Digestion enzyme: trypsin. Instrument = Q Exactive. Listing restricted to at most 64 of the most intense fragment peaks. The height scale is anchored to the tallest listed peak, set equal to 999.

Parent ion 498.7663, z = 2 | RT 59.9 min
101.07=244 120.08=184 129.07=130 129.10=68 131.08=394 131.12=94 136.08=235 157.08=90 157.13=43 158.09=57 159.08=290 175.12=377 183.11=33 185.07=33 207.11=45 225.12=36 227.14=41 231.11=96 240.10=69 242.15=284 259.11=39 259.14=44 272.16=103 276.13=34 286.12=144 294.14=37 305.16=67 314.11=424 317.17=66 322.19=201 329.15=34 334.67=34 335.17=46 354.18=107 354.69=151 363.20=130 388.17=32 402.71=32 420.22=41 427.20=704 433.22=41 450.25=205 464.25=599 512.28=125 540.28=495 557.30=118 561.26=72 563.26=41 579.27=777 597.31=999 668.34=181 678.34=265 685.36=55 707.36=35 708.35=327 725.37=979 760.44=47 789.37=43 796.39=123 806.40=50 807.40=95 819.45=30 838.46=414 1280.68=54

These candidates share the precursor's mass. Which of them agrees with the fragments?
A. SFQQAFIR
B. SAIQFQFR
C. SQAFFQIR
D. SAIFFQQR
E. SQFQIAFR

Option B, SAIQFQFR. b and y ions matched: 1 for A, 8 for B, 1 for C, 5 for D and 2 for E.

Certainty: 99%
Marked peaks: 120.08 -> imm(F), 131.08 -> a2, 158.09 -> y1-NH3, 159.08 -> b2, 175.12 -> y1, 242.15 -> IQ internal, 272.16 -> b3, 276.13 -> QF internal, 305.16 -> y2-NH3, 322.19 -> y2, 433.22 -> y3-NH3, 450.25 -> y3, 597.31 -> y4, 708.35 -> y5-NH3, 725.37 -> y5, 838.46 -> y6